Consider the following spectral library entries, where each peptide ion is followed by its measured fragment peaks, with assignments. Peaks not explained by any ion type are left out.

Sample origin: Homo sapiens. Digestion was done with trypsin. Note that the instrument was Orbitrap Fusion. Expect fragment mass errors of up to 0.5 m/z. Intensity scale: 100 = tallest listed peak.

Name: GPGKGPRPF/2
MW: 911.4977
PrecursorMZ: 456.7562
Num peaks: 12
127.19 53 a2
155.15 27 b2
194.19 19 b3-18
212.13 30 b3
263.13 20 y2
447.93 24 precursor-18^2
516.38 51 y4
573.42 100 y5
574.38 16 y5 iso1
758.40 58 y7
759.35 13 y7 iso1
855.51 14 y8
Reliability: high